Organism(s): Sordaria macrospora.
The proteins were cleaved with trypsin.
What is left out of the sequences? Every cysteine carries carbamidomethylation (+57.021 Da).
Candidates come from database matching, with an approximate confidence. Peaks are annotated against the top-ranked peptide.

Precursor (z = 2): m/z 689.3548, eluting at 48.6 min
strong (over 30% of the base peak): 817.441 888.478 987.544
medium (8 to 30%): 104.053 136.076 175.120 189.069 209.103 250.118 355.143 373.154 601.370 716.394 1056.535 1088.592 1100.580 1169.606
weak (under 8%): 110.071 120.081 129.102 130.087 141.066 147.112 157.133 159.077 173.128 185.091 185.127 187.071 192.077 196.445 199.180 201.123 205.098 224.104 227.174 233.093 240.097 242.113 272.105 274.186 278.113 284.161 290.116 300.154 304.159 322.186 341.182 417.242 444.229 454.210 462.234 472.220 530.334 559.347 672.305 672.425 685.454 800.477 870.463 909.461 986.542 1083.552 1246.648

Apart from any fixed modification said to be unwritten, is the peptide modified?
The answer is yes: deamidation on N8.

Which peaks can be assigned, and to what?
Imm-M	104.053
GT-H2O internal	141.066
AL-CO internal	157.133
GT internal	159.077
TV-CO internal	173.128
y1	175.120
AL internal	185.127
N[+0.9840]A internal	187.071
b2	189.069
LL-CO internal	199.180
TV internal	201.123
LL internal	227.174
b3-H2O	272.105
b3	290.116
N[+0.9840]AL internal	300.154
y2	304.159
b4-H2O	373.154
y3	417.242
b5-H2O	472.220
y4	530.334
y5	601.370
y6	716.394
y7	817.441
y8-H2O	870.463
y8	888.478
y9	987.544
b11-H2O	1056.535
y10	1088.592
y12	1246.648

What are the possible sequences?
MGTTVATN[+0.9840]ALLER
ID confidence: 0.99

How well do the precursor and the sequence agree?
Since the calculated m/z is 689.3558, the error works out to -1.4 ppm.